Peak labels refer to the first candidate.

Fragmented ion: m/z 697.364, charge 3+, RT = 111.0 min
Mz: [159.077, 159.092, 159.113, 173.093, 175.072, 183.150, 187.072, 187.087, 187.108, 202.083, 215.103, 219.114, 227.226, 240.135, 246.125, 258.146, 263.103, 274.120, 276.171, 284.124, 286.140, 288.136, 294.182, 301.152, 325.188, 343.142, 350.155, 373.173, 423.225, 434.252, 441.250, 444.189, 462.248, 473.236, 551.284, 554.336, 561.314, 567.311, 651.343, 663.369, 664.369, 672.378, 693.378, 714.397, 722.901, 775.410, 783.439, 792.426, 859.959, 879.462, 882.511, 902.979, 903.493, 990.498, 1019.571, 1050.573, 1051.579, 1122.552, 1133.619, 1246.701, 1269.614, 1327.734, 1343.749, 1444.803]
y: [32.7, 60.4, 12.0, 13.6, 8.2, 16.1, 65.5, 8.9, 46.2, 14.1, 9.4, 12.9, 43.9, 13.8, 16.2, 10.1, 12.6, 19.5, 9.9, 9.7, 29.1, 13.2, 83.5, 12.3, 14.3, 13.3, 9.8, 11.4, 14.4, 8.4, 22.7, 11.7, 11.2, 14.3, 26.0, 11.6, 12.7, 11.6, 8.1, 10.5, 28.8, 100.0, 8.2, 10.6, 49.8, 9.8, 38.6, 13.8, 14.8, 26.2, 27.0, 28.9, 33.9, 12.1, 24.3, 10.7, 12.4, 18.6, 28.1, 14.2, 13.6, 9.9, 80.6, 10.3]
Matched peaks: 159.077: a(2) | 159.092: imm W | 159.113: internal VS-CO | 175.072: internal SS | 187.072: b(2) | 187.108: internal VS | 215.103: internal DV | 246.125: internal SW-CO | 258.146: a(3) | 274.120: internal SW | 276.171: y(2)-H2O | 286.140: b(3) | 288.136: internal WT | 294.182: y(2) | 325.188: internal PLN | 373.173: b(4) | 441.250: y(3) | 462.248: internal PLNH | 554.336: y(4) | 561.314: internal PLNHV | 567.311: y(9)²⁺ | 663.369: y(11)-H2O²⁺ | 672.378: y(11)²⁺ | 714.397: y(12)-NH3²⁺ | 722.901: y(12)²⁺ | 783.439: y(6) | 882.511: y(7) | 902.979: y(15)²⁺ | 1019.571: y(8) | 1133.619: y(9) | 1246.701: y(10) | 1343.749: y(11) | 1444.803: y(12)
Top candidate: ADVSSWTPLNHVTQLFFK (99%)
Modified residues: none
Theoretical neutral mass: 2089.0633 Da
Share of listed intensity explained: 66%
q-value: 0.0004
Precursor neutral mass: 2089.070 Da
Specificity: one end was not made by the enzyme
Order not shown by the fragments: A1-D2, S5-W6, T13-Q14, F17-K18

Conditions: The sample originates from Danio rerio. Proteins were cut into peptides with trypsin. Peptides were fragmented with HCD.